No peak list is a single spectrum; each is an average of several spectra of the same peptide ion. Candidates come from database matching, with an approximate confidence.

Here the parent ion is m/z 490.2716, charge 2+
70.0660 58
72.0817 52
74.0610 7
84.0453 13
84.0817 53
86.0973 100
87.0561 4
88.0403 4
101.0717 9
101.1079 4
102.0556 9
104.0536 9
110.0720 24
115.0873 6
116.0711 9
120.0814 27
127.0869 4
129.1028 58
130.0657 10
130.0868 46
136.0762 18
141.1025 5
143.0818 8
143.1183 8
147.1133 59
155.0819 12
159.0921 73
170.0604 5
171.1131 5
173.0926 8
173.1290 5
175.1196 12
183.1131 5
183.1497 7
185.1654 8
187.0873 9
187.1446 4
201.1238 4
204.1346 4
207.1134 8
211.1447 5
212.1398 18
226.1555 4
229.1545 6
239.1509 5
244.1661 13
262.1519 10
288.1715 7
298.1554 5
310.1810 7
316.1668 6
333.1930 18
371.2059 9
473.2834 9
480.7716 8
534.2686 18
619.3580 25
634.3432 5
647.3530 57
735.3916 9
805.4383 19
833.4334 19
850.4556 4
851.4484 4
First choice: VRDYLWK (prob. 0.98)
Elemental formula: C47H70N12O11; Intensity explained: 61%; Protein: Protein YhgF (yhgF, P46837); Order not fixed by the main ion series: V1-D3
Assignments: L/I immonium (86.0973), W immonium (159.0921), y1 (147.1133), y1-H2O (129.1028), b5 (647.3530), K-NH3 immonium (84.0817), V immonium (72.0817), y1-NH3 (130.0868), a5 (619.3580), b6 (833.4334), a6 (805.4383), Y immonium (136.0762), b4 (534.2686), y2 (333.1930), b3 (371.2059), y2-NH3 (316.1668), b2-NH3 (239.1509), D immonium (88.0403), K immonium (101.1079)

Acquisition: organism=Escherichia coli. Peptides were fragmented with HCD.